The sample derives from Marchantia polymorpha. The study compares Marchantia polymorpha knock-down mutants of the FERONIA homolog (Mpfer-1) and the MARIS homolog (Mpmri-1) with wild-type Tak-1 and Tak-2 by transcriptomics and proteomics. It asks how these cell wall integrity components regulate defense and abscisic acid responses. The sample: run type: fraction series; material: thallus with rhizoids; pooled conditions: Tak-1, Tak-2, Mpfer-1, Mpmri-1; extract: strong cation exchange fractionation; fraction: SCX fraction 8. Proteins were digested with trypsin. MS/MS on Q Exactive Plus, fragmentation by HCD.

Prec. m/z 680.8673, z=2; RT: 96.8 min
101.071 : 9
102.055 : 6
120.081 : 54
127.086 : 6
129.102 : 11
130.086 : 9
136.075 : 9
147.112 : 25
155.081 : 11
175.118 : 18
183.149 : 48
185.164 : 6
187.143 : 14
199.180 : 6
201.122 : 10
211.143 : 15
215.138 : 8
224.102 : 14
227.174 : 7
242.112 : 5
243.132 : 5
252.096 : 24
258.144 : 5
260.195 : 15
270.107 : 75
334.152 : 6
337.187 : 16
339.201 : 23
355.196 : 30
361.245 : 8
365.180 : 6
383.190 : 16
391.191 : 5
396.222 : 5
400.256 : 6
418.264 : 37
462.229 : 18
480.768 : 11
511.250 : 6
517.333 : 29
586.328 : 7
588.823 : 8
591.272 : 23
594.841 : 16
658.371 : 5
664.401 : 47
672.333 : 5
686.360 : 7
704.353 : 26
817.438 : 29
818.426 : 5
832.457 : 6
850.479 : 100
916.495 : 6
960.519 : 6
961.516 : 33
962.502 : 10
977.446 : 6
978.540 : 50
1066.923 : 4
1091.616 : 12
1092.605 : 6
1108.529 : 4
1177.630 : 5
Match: DGPLQWFVGTLK
Certainty: secure, 99%
Mods: none
Formula: C65H97N15O17
Mass error: +1.0 ppm
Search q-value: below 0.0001
Precursor neutral mass: 1359.720 Da
Order taken from the database: D1-G2
Peak annotations:
101.071 : 9 imm. Q
102.055 : 6 ?
120.081 : 54 imm. F
127.086 : 6 int GP-CO
129.102 : 11 y1-H2O
130.086 : 9 y1-NH3
136.075 : 9 ?
147.112 : 25 y1
155.081 : 11 int GP
175.118 : 18 ?
183.149 : 48 int PL-CO
185.164 : 6 ?
187.143 : 14 int TL-CO
199.180 : 6 ?
201.122 : 10 ?
211.143 : 15 int PL
215.138 : 8 int TL
224.102 : 14 ?
227.174 : 7 ?
242.112 : 5 a3
243.132 : 5 ?
252.096 : 24 b3-H2O
258.144 : 5 int VGT
260.195 : 15 y2
270.107 : 75 b3
334.152 : 6 int WF
337.187 : 16 ?
339.201 : 23 int PLQ
355.196 : 30 a4
361.245 : 8 y3
365.180 : 6 b4-H2O
383.190 : 16 b4
391.191 : 5 ?
396.222 : 5 int GPLQ
400.256 : 6 y4-H2O
418.264 : 37 y4
462.229 : 18 ?
480.768 : 11 y8-H2O^2+
511.250 : 6 b5
517.333 : 29 y5
586.328 : 7 y10-NH3^2+
588.823 : 8 ?
591.272 : 23 ?
594.841 : 16 y10^2+
658.371 : 5 ?
664.401 : 47 y6
672.333 : 5 ?
686.360 : 7 ?
704.353 : 26 ?
817.438 : 29 ?
818.426 : 5 ?
832.457 : 6 ?
850.479 : 100 y7
916.495 : 6 ?
960.519 : 6 y8-H2O
961.516 : 33 y8-NH3
962.502 : 10 ?
977.446 : 6 ?
978.540 : 50 y8
1066.923 : 4 ?
1091.616 : 12 y9
1092.605 : 6 ?
1108.529 : 4 ?
1177.630 : 5 ?